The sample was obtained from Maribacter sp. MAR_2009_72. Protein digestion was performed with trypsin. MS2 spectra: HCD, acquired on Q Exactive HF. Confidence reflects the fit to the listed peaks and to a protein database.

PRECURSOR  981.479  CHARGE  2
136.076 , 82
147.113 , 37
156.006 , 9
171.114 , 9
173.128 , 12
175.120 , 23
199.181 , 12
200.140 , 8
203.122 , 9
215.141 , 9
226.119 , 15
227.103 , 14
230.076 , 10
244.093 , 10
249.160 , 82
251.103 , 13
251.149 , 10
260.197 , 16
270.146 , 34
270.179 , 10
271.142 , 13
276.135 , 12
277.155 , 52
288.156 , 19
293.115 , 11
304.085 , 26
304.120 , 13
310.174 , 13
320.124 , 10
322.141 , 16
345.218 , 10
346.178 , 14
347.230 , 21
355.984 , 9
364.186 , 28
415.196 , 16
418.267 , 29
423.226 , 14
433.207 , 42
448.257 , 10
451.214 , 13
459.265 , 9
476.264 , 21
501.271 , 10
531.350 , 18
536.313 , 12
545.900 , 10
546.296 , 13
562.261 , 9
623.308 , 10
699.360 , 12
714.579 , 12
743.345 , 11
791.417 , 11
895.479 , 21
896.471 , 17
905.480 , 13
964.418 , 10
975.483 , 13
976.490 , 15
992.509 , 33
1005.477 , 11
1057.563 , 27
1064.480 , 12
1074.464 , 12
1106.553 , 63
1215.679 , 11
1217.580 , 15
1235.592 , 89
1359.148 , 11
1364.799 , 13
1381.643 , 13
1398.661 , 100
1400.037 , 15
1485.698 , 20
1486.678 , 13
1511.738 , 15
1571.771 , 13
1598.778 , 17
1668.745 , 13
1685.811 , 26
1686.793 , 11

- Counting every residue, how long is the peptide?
  Length: 17 residues.

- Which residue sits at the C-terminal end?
  Lysine, K.

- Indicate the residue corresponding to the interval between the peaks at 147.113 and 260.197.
  Peak-to-peak difference 113.084; matches leucine or isoleucine (L/I), residue mass 113.084.

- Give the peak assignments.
  imm(Y) 136.076
y1 147.113
internal EN 244.093
a2 249.160
internal YS 251.103
y2 260.197
internal SSL-H2O 270.146
b2 277.155
internal SSL 288.156
internal YE 293.115
b3-H2O 346.178
y3 347.230
b3 364.186
y4 418.267
a4 423.226
b4-H2O 433.207
b4 451.214
y5 531.350
b5-H2O 546.296
y8 905.480
y9-NH3 975.483
y9-NH3 M+1 976.490
y9 992.509
y10 1106.553
y11-H2O 1217.580
y11 1235.592
y12-NH3 1381.643
y12 1398.661
y13 1511.738
y14 1598.778
y15 1685.811

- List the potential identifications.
  IYSSLYENSNEMLASIK
Est. probability: 0.99

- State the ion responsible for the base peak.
  m/z 1398.661 is labelled y12, which refers to the last 12 residues (YENSNEMLASIK), charge 1+.